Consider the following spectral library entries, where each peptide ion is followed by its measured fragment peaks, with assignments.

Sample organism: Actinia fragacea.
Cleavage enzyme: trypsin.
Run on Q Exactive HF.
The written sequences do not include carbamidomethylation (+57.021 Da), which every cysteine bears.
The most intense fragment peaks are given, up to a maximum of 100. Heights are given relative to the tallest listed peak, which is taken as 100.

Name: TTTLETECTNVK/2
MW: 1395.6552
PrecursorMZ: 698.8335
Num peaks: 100
101.071 30
102.055 16 imm(E)
110.071 18
115.564 7
126.055 11
129.102 45 y1-H2O
130.086 42 y1-NH3
131.081 14
133.043 45 imm(C(cam))
136.075 14
147.112 26 y1
157.097 12
159.091 9
167.080 8
175.107 28 a2
175.119 22
183.149 8
185.092 40 b2-H2O
187.144 41
190.064 13
197.128 9
199.144 7
201.032 16
203.102 29 b2
209.139 9
212.102 18
213.086 9
215.138 32
218.059 38
218.150 20
226.118 8
230.113 10
237.134 22
243.133 7
268.128 15
271.846 8
275.209 7
283.140 7
286.139 61 b3-H2O
287.080 31
288.202 16
303.767 8
304.149 14 b3
319.121 19
336.204 9
339.165 15
347.115 10
360.221 9 y3
374.204 8
378.089 26
399.221 13 b4-H2O
405.248 24
412.217 16
429.244 100
457.862 7
461.272 12 y4
462.142 13
486.165 7
532.273 8
544.271 10
572.233 9
588.775 9 y10-H2O++
603.341 14
613.972 17
614.306 14
617.323 11
621.300 19 y5
634.292 13
646.346 12
654.095 8
689.808 10
690.310 15
700.834 8
718.333 34
745.374 8
747.393 10
750.339 27 y6
766.857 19
793.306 10
816.328 9
823.395 8
833.360 54
834.349 11
834.426 25
851.390 75 y7
871.927 8
874.428 13
920.162 7
920.457 31
957.461 10
962.417 16 y8-H2O
980.435 81 y8
1019.443 34
1061.495 17
1093.520 34 y9
1102.662 7
1147.465 9
1160.563 13
1179.461 19
1194.564 45 y10
Posterior probability: 99%

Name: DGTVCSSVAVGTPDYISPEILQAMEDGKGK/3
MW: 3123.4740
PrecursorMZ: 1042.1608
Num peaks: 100
101.071 12 imm(Q)
120.081 21
129.102 54 y1-H2O
132.320 10
133.043 17 imm(C(cam))
136.075 29 imm(Y)
147.112 22 y1
169.097 19
173.091 14
175.119 12
196.245 10
196.255 11
204.134 14 y2
213.086 19 internal PD
217.081 11
227.102 18 internal PE
228.097 14
228.133 20 internal AVG
230.076 12
240.133 12 internal GTV-H2O
243.134 11 internal EI
244.165 89
256.091 55 b3-H2O
258.143 13 internal GTV
271.674 10
274.102 73 b3
276.065 14
294.717 10
317.091 14
327.166 24
329.180 13 internal AVGT
345.176 20 a4
355.159 51 b4-H2O
361.174 10
373.170 18 b4
376.149 30 internal PDY
389.249 31 y4
399.439 12
416.158 13
424.179 10
426.235 12
487.199 13
489.233 18 internal PDYI
504.278 15 y5
505.205 15
515.190 17 b5-H2O
523.246 20
541.259 22
576.262 15 internal PDYIS
591.358 15
602.753 10
633.318 20 y6
647.303 13
689.251 14 b7-H2O
708.360 28 y13++
711.393 11
751.875 31 y14++
764.357 23 y7
787.416 19
788.322 21 b8-H2O
799.385 11
817.396 14
826.361 13
835.393 40 y8
859.360 18 b9-H2O
877.366 13 b9
918.450 13
963.453 41 y9
986.227 11
995.987 50 y18++
996.491 100 y18++ isotope
1033.494 17
1047.508 14
1066.011 15 y20-H2O++
1075.020 30 y20++
1075.525 67 y20++ isotope
1116.056 16 y21-NH3++
1124.561 14 y21++
1125.056 34 y21++ isotope
1137.602 15
1151.567 14 y22-NH3++
1160.073 22 y22++
1160.578 41 y22++ isotope
1181.708 19
1189.616 21 y11
1197.607 15
1233.616 23
1253.628 14
1282.555 13
1297.138 17
1368.650 12
1377.651 17
1415.715 96 y13
1429.631 12
1502.755 87 y14
1503.748 92 y14 isotope
1615.827 16 y15
1616.827 20 y15 isotope
1990.976 15 y18
1991.952 33
Posterior probability: 99%

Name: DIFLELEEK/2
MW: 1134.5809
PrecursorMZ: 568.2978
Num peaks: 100
101.071 2
102.055 4 imm(E)
104.053 6
110.071 16
120.081 57 imm(F)
129.102 16 y1-H2O
130.065 3
130.086 7 y1-NH3
133.060 4
136.075 9
141.102 5
143.118 3
147.112 13 y1
155.117 1
156.101 5
157.133 1
159.091 6
169.133 2
170.059 4
172.071 1
172.115 5
173.127 3
175.118 7
183.112 6
183.149 3
185.128 1
185.164 2
197.128 3
201.123 100 a2
211.143 4
212.139 5
215.138 4 internal LE-CO
217.136 11
225.123 3 internal LE-H2O
229.117 22 b2
233.164 17 internal IF-CO
240.096 1
240.133 3
241.081 1 internal EE-H2O
242.149 2
243.133 8 internal LE
244.212 1
245.131 2
247.107 1
249.158 1
258.144 5 y2-H2O
259.092 2 internal EE
260.196 2
261.159 7 internal IF
268.107 1
276.064 1
276.155 9 y2
285.087 1
285.134 3
294.179 1
297.154 1
300.080 1
306.160 2
325.186 2
331.164 2
345.178 1
354.164 1 internal ELE-H2O
356.217 2 internal LEL
358.208 3
360.155 1
372.173 5 internal ELE
376.184 5 b3
387.187 8 y3-H2O
389.213 3
390.201 7 internal FLE
391.090 1
405.196 6 y3
435.204 1
455.259 8
469.254 2
471.195 2
485.259 2 internal LELE
518.280 13 y4
519.242 2
542.270 2
579.262 2
582.336 1
611.298 1
629.309 3 y5-H2O
632.325 2
647.269 1
647.323 21 y5
671.315 1
674.357 1
729.873 1
745.395 3
760.406 19 y6
787.434 1
808.433 1
860.428 2
869.333 1
888.492 3
907.474 28 y7
967.401 1
987.551 2
Posterior probability: 99%

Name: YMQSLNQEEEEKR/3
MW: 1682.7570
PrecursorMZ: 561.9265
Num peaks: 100
101.071 19 imm(Q)
102.055 10 imm(E)
104.053 11 imm(M)
110.071 17
119.049 5
120.081 15
129.102 100
130.086 12
132.076 7
133.042 6
136.070 4
136.075 74 imm(Y)
143.118 12
147.076 4
147.112 26
157.097 4
171.112 5
173.127 10
175.119 23 y1
182.080 10
187.106 4
201.122 7
203.102 15
210.340 15
215.138 6
216.097 6
219.112 54
226.118 11
234.143 5
235.107 4
242.185 5
243.107 7
243.144 6
244.128 14
244.164 8
246.125 10
249.121 5
253.117 6
258.090 5
258.145 4
260.105 5
261.155 61
267.115 38 a2
269.105 7
272.170 5
274.118 22
284.101 9
295.109 6 b2
302.113 33
303.214 10 y2
311.168 4
383.148 4
416.154 9
421.152 4
430.206 7
435.717 4
447.234 25
450.279 8
474.264 9
492.188 6 b4-H2O
506.271 12
513.725 5
527.222 4
531.245 5 y8++
544.754 4
545.234 13
553.759 6
553.803 5
573.330 10
631.299 9 y10++
642.351 7
669.301 7
673.259 4
677.813 4
678.304 5
686.324 13 y11-H2O++
686.822 17 y11-NH3++
690.337 14 y5
695.326 4 y11++
697.807 4
702.373 5
729.382 4
749.385 7
760.842 5 y12++
766.373 7
782.385 4
786.347 6
789.404 5
794.892 5
819.380 13 y6
848.385 7
850.344 6
883.437 35
941.460 5
947.434 7 y7
1008.510 4
1044.453 6 y8-NH3
1061.484 16 y8
1174.561 4 y9
1261.603 4 y10
Posterior probability: 99%

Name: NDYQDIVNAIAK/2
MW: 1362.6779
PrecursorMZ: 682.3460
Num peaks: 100
101.071 14 imm(Q)
102.055 12
104.053 6
110.071 10
120.081 19
129.102 25 y1-H2O
130.065 7
130.086 10 y1-NH3
132.080 5
133.042 5
136.075 100 imm(Y)
147.112 24 y1
149.071 19
159.091 36
170.059 10
173.128 13
175.118 9
181.097 14
183.112 5
183.148 5
184.071 17
185.055 10
186.087 5 internal NA
197.128 13
200.139 8 y2-H2O
201.123 14 y2-NH3
202.082 31 a2
213.050 5 b2-NH3
215.138 21
217.081 7
218.099 13
218.149 33 y2
225.122 5
229.118 6 internal DI
230.076 80 b2
234.144 8
242.128 12
244.092 9 internal QD
245.076 19
251.102 14
258.090 7
261.088 8
285.154 11 internal VNA
288.202 12
290.131 33
292.128 15 internal YQ
299.170 9 internal NAI
301.098 7
316.149 6
318.126 25
319.121 13
326.169 5
329.125 6
331.233 15 y3
334.103 7
347.115 5
347.228 5
348.118 8
357.176 8 internal QDI
358.101 5
358.159 6
365.144 5 a3
370.206 5 internal NAIA
375.128 7 b3-H2O
376.112 11 b3-NH3
393.139 47 b3
398.239 10 internal IVNA
402.146 5
402.270 17 y4
407.154 15 internal DYQ
417.139 5
430.141 13
442.229 5 internal DIVN
447.168 23
475.231 67
477.272 8 y9-H2O++
513.264 22
516.312 31 y5
606.270 10
615.380 48 y6
624.296 18
626.347 5
632.395 8
636.223 6 b5
641.320 5
674.345 10
728.463 28 y7
772.426 5
804.370 72
843.490 73 y8
887.454 9
917.455 13
954.523 28 y9-NH3
971.548 38 y9
1007.512 16
1018.497 15
1046.497 17
1134.610 20 y10
1177.540 8
1259.622 5
Posterior probability: 99%

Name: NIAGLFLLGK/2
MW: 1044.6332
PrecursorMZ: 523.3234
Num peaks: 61
102.055 12
120.081 58 imm(F)
126.396 3
129.102 12 y1-H2O
130.086 9 y1-NH3
136.075 10
141.101 6
147.112 9 y1
150.899 3
155.081 4
155.117 11
157.133 5
159.091 5
169.095 3
173.128 20
175.119 8
183.112 20
183.148 3
185.165 6
186.123 4 y2-H2O
191.117 3
197.128 4
199.180 7 internal LL-CO
200.139 100 a2
201.123 14
204.134 12 y2
211.143 6
227.175 4 internal LL
228.133 27 b2
229.118 5
233.451 3
240.133 7
242.149 10 internal IAG
243.133 4
249.160 3
254.149 7
261.159 5 internal LF
272.171 4
284.197 3 internal LLG
299.171 6 b3
305.164 3
317.218 15 y3
318.180 8 internal GLF
355.232 4 internal IAGL
361.222 7
389.217 9 internal AGLF
426.598 4
430.299 9 y4
431.265 7 internal GLFL
474.306 11
502.300 11
537.575 4
543.203 4
556.426 3
577.368 8 y5
615.383 6
747.472 11 y7
818.510 44 y8
844.492 9
873.829 3
941.576 7
Posterior probability: 99%